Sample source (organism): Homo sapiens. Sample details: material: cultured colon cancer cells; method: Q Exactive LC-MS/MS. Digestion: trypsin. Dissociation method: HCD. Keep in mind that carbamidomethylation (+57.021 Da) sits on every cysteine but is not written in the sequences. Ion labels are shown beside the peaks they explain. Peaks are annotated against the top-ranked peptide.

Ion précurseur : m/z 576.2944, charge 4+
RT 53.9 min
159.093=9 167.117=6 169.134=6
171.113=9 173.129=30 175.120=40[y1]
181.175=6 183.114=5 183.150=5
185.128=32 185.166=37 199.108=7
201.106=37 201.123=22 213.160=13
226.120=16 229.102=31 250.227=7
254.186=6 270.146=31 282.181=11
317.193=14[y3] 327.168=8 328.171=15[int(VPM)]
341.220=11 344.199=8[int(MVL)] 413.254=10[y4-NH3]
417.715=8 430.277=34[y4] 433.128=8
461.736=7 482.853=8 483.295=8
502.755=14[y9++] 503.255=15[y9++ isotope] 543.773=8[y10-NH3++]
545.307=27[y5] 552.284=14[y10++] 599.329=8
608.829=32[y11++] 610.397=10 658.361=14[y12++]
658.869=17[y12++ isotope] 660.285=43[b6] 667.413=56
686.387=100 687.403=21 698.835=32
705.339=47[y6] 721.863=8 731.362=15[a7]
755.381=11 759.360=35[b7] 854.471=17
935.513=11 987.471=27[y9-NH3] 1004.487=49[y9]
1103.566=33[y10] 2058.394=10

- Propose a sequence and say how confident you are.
  VKDSDDVPMVLVGNKCDLAAR (99%)

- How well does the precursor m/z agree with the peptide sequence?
  Against the calculated m/z of 576.2937, the error is +1.2 ppm.

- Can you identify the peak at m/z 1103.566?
  The ion observed at m/z 1103.566 is y10. It represents the last 10 residues (VGNKCDLAAR), charge 1+.

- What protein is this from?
  GTPase HRas (HRAS, P01112), residues 103 to 123.